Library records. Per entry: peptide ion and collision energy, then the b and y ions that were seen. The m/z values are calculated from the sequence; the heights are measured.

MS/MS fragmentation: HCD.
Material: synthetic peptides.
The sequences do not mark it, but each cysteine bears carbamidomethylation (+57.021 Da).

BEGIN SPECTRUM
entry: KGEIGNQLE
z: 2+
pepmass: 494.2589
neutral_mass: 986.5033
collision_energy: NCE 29
148.060:94% y1+
186.124:1% b2+
243.140:4% b5++
261.145:25% y2+
300.161:14% b6++
315.166:6% b3+
364.190:31% b7++
389.203:1% y3+
420.732:4% b8++
428.250:21% b4+
485.272:9% b5+
599.315:18% b6+
727.373:100% b7+
840.457:32% b8+
END SPECTRUM

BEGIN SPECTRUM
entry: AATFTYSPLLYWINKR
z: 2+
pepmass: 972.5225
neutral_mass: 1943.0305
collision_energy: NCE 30
143.081:8% b2+
175.119:14% y1+
244.129:27% b3+
303.214:4% y2+
391.198:4% b4+
417.257:13% y3+
492.245:11% b5+
530.341:10% y4+
553.329:1% y8++
601.856:13% y9++
645.372:8% y10++
655.309:4% b6+
716.420:25% y5+
726.904:1% y11++
742.341:4% b7+
777.427:6% y12++
850.962:4% y13++
879.484:36% y6+
901.485:3% y14++
992.568:17% y7+
1105.652:7% y8+
1202.704:100% y9+
1289.736:67% y10+
1452.800:33% y11+
1553.848:18% y12+
1700.916:2% y13+
END SPECTRUM

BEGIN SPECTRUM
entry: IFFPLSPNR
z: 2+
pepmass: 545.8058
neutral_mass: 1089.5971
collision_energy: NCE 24
175.119:4% y1+
261.160:77% b2+
342.195:33% y6++
386.215:6% y3+
408.228:20% b3+
415.730:54% y7++
473.247:16% y4+
683.383:100% y6+
830.452:50% y7+
977.520:5% y8+
END SPECTRUM

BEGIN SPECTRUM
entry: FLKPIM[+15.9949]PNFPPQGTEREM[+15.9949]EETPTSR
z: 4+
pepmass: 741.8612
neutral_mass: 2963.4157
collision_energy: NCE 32
175.119:11% y1+
261.160:11% b2+
373.717:5% b6++
460.251:6% y4+
479.265:8% b8++
552.799:10% b9++
561.299:10% y5+
588.600:15% y15+++
599.392:6% b5+
620.951:100% y16+++
690.342:4% y6+
741.330:4% y12++
746.427:26% b6+
769.841:20% y13++
833.870:11% y14++
882.397:81% y15++
930.923:82% y16++
957.523:13% b8+
1004.457:8% y17++
1104.591:12% b9+
1110.005:8% y19++
END SPECTRUM

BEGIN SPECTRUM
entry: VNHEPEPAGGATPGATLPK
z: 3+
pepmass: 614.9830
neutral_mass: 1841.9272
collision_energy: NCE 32
147.113:3% y1+
214.119:1% b2+
244.166:25% y2+
289.140:3% b5++
342.208:47% y7++
351.178:10% b3+
353.661:5% b6++
357.250:5% y3+
392.732:9% y8++
402.188:22% b7++
437.706:6% b8++
458.297:4% y4+
466.217:6% b9++
480.220:41% b4+
494.728:25% b10++
529.334:3% y5+
530.246:13% b11++
569.317:10% y13++
577.273:5% b5+
580.770:5% b12++
586.356:14% y6+
683.409:100% y7+
706.315:33% b6+
784.456:20% y8+
803.368:1% b7+
855.493:5% y9+
874.405:8% b8+
912.515:7% y10+
931.427:5% b9+
969.536:25% y11+
988.448:9% b10+
1040.573:6% y12+
1059.485:10% b11+
1137.626:2% y13+
1160.533:3% b12+
END SPECTRUM

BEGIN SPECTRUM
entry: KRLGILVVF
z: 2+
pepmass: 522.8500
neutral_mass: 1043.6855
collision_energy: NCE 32
166.086:47% y1+
265.155:29% y2+
285.203:2% b2+
341.242:10% b6++
390.776:35% b7++
440.311:9% b8++
568.393:10% b5+
681.477:30% b6+
780.545:100% b7+
879.614:19% b8+
END SPECTRUM